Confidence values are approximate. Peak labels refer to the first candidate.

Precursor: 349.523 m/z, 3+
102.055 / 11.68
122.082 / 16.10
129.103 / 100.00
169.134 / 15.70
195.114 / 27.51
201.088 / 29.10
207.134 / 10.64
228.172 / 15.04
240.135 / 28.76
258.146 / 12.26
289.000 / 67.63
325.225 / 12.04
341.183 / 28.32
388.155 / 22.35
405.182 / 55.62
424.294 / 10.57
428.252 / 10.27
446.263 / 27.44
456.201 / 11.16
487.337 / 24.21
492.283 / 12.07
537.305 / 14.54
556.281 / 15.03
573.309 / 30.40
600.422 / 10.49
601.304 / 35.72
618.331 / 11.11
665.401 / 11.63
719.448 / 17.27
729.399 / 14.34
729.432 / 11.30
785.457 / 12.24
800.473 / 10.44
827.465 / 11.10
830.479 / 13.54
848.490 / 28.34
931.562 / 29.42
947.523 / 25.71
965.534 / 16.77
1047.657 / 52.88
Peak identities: 446.263 is y4; 258.146 is b2; 405.182 is b3; 601.304 is b5; 729.399 is b6; 201.088 is y2-18; 428.252 is y4-18; 240.135 is b2-18; 341.183 is b3-64; 388.155 is b3-17; 537.305 is b5-64; 665.401 is b6-64; 573.309 is a5; 325.225 is internal-PVK; 424.294 is internal-PVKV; 102.055 is Imm-E
Call: KEM(+15.99)PVKVEA - very strong, 99%
Molecular formula: C45H79N11O15S
Monoisotopic mass: 1045.5478 Da
Share of listed intensity explained: 39%
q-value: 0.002
Taxon: Homo sapiens
Precursor neutral mass: 1045.547 Da

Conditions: Material from Homo sapiens was analysed. The sample: strain: HCT116; material: colon cancer cells. Protease digestion: not performed. What were the spectra measured on? Orbitrap Fusion Lumos.